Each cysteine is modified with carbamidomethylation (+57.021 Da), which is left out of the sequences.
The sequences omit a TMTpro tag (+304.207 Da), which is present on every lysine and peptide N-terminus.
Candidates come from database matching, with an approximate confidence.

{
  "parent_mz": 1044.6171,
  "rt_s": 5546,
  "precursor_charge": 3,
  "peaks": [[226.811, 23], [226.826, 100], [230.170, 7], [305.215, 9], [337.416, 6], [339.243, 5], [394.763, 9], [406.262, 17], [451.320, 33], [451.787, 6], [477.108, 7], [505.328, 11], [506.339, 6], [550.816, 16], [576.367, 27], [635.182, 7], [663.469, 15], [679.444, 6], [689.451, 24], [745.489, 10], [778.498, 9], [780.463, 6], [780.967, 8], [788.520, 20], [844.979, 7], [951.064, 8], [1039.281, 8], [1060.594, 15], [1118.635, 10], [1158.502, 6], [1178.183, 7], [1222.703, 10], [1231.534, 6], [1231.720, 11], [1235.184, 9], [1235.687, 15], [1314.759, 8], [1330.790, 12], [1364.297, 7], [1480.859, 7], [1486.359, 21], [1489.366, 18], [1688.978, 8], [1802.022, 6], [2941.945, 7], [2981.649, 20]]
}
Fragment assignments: 305.215 tag ion, 406.262 b1, 451.320 y1, 505.328 b2, 576.367 b3, 663.469 y3, 679.444 y6++, 689.451 b4, 778.498 y4, 780.463 y8++, 780.967 y8++ iso1, 788.520 b5, 844.979 y9++, 951.064 y11++, 1118.635 b8, 1231.720 b9, 1235.184 b17++, 1235.687 b17++ iso1, 1330.790 b10, 1688.978 y9
Interpretation: TVAIVNSELVLESDFKDLVK (confident)
PTMs: only the fixed ones; Formula: C124[13C]21H242N26[15N]6O42; Error: -0.5 ppm; Bonds covered: 14 of 19; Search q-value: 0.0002; Source protein: Survival protein SurA (surA, Q6MRQ7); Observed mass: 3130.829 Da; Order not shown by the fragments: N6-E8, S13-D14, F15-K16, L18-V19

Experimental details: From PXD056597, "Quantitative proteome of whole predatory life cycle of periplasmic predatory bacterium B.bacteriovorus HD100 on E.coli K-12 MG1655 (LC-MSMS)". Source species: Bdellovibrio bacteriovorus HD100. Sample conditions: strain: HD100 and K-12 MG1655; material: cell pellet; genotype: wild type; medium: Ca/HEPES buffer. The digest was prepared with trypsin. The measurements were made on Orbitrap Fusion Lumos.